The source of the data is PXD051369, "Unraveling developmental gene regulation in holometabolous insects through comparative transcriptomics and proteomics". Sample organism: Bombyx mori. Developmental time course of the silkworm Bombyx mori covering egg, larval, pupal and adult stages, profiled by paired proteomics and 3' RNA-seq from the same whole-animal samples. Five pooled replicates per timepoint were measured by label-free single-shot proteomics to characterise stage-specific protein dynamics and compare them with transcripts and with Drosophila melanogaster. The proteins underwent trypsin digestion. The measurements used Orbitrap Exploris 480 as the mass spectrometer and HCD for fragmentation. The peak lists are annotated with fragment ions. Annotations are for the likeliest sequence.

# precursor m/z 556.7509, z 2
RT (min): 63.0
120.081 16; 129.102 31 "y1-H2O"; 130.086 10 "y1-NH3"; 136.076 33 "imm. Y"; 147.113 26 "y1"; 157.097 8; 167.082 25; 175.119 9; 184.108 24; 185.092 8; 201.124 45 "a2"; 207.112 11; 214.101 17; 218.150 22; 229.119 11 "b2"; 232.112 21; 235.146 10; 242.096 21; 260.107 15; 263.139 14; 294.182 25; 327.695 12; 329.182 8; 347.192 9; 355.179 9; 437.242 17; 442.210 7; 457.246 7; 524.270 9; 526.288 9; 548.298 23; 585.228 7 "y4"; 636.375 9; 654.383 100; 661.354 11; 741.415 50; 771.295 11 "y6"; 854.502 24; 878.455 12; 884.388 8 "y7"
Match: DILADYC[Carbamidomethyl]DK
ID confidence: 99%
Modified residues: carbamidomethylation on C7
Molecular formula: C47H73N11O18S
Bonds covered: 4 of 8
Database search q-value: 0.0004
Precursor neutral mass: 1111.487 Da
Likely also present: QMISPPIEAK/2 at m/z 557.31, with 218.150 (y2), 260.107 (b2), 347.192 (y3), 654.383 (y6), 741.415 (y7), 854.502 (y8)